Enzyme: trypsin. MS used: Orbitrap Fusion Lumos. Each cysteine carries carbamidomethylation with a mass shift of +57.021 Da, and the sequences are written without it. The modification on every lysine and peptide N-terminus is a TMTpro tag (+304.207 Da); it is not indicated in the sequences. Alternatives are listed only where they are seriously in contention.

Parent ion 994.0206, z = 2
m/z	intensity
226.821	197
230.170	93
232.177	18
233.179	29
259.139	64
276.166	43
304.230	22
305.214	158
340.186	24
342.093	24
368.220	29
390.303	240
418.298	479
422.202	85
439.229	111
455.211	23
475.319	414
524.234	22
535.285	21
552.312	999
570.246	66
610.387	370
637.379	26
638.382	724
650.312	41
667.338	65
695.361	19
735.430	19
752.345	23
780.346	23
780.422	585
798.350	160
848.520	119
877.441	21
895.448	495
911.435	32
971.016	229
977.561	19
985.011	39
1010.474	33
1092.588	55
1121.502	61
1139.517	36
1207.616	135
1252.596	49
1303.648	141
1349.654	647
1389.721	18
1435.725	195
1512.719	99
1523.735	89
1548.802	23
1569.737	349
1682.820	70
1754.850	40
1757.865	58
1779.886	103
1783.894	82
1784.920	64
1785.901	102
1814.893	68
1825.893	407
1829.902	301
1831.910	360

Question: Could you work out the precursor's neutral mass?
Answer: M = (m/z − 1.00728) × 2 = 1986.027 Da.

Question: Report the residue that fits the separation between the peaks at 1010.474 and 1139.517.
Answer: The gap amounts to 129.043; the matching residue is threonine (T) with formylation at residue mass 129.043.

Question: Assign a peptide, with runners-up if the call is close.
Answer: LGYPIT(+27.99)DDLDIYTR - 90%

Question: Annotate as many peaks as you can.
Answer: 259.139 [y2-NH3], 276.166 [y2], 305.214 [tag ion], 340.186 [int(PIT(+27.99))], 390.303 [a1], 418.298 [b1], 422.202 [y3-NH3], 439.229 [y3], 455.211 [int(PIT(+27.99)D)], 475.319 [b2], 535.285 [y4-NH3], 552.312 [y4], 610.387 [a3], 638.382 [b3], 650.312 [y5-NH3], 667.338 [y5], 735.430 [b4], 780.422 [y6], 848.520 [b5], 877.441 [y7-H2O], 895.448 [y7], 977.561 [b6], 985.011 [precursor-H2O^2+], 1010.474 [y8], 1092.588 [b7], 1121.502 [y9-H2O], 1139.517 [y9], 1207.616 [b8], 1252.596 [y10], 1349.654 [y11], 1435.725 [b10], 1512.719 [y12], 1548.802 [b11], 1569.737 [y13]